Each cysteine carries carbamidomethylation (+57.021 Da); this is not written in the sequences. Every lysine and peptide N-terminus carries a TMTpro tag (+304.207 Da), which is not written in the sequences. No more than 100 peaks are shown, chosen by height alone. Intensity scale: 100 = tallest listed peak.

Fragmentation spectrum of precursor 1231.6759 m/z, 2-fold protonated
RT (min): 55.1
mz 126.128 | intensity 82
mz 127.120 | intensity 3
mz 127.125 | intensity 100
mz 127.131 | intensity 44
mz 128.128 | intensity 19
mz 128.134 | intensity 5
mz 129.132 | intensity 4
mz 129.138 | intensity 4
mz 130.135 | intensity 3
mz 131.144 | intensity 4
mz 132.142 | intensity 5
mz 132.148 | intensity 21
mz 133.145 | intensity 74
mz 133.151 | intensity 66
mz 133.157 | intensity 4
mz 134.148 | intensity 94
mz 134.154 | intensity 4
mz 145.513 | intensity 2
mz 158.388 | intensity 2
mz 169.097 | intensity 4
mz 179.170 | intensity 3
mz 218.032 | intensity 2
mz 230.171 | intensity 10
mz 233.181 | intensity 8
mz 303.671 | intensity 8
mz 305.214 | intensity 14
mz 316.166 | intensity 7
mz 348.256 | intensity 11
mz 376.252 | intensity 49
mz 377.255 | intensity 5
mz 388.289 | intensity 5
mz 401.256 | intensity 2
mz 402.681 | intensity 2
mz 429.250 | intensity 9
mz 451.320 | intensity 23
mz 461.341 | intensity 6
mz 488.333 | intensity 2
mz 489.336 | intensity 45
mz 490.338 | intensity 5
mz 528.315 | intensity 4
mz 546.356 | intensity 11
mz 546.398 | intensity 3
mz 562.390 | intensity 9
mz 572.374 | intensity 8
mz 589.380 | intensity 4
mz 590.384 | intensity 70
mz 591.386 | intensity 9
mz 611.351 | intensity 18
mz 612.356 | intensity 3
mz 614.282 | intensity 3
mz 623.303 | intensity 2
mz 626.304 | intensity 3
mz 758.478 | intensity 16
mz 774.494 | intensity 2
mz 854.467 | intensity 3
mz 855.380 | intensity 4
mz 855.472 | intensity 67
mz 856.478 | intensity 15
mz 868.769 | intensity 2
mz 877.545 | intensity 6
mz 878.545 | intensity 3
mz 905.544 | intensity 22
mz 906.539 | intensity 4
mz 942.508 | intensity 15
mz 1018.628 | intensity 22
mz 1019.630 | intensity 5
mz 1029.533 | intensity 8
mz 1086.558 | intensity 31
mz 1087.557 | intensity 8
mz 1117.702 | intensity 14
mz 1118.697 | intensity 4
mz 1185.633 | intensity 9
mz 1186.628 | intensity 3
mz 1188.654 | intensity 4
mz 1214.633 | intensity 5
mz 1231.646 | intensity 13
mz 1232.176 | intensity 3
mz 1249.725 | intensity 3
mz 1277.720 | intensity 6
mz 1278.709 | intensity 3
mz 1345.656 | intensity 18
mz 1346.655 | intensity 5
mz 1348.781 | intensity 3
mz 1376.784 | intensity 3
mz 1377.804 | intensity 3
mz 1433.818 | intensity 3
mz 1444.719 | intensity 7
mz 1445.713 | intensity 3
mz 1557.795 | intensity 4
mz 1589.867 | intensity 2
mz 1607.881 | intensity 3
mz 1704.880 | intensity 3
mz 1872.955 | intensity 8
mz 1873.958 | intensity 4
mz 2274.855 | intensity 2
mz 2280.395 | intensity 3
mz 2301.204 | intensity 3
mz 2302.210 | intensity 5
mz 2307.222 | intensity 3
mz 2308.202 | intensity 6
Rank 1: ALTPAFLVCVGSSPFCK [very high, 99%]
PTMs: only the fixed ones
Molecular formula: C100[13C]14H182N22[15N]4O29S2
Precursor mass error: +0.6 ppm
Matched intensity: 89%
Protein: Tetratricopeptide repeat protein 4 (TTC4, O95801)
Position in protein: 359-375
Species: Homo sapiens
Precursor neutral mass: 2461.337 Da
Order taken from the database: P4-A5, P14-F15
Marked peaks: 127.125 reporter ion; 134.148 reporter ion; 126.128 reporter ion; 133.145 reporter ion; 590.384 b3; 855.472 y4; 133.151 reporter ion; 376.252 b1; 489.336 b2; 127.131 reporter ion; 1086.558 y7; 451.320 y1; 905.544 b6; 1018.628 b7; 132.148 reporter ion; 128.128 reporter ion; 611.351 y2; 1345.656 y9; 758.478 b5; 856.478 y4 isotope; 942.508 y5; 305.214 cleaved tag; 1117.702 b8; 348.256 a1; 562.390 a3; 591.386 b3 isotope; 429.250 PAFL internal; 1185.633 y8; 572.374 b3-H2O; 1872.955 y14; 1029.533 y6; 1087.557 y7 isotope; 1444.719 y10; 316.166 PAF internal; 1277.720 b9; 877.545 a6; 461.341 a2; 132.142 reporter ion; 1346.655 y9 isotope; 128.134 reporter ion; 490.338 b2 isotope; 1019.630 b7 isotope; 377.255 b1 isotope; 129.132 reporter ion; 134.154 reporter ion; 1118.697 b8 isotope; 1557.795 y11; 133.157 reporter ion; 129.138 reporter ion; 528.315 PAFLV internal; 169.097 PA internal; 131.144 reporter ion; 1873.958 y14 isotope; 1376.784 b10; 1704.880 y12; 127.120 reporter ion; 1607.881 b13; 1433.818 b11; 1445.713 y10 isotope; 1249.725 a9; 878.545 a6 isotope; 612.356 y2 isotope; 130.135 reporter ion; 1186.628 y8 isotope; 1589.867 b13-H2O

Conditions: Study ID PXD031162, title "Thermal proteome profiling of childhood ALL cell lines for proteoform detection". The specimen is from Homo sapiens. Thermal proteome profiling of 20 childhood B cell precursor acute lymphoblastic leukemia cell lines was used to detect functional proteoform groups from peptide melting curves and to link proteoform thermal stability to drug sensitivity. Each TMTpro 16-plex set combines eight heating temperatures (41–63 °C) of two cell lines and was deeply fractionated by HiRIEF before LC-MS/MS. Experimental condition: material: cells; health: childhood B cell precursor acute lymphoblastic leukemia; extract: soluble protein after heat treatment; fraction: 56. The digesting enzyme was trypsin. Run on Q Exactive HF, fragmented with HCD.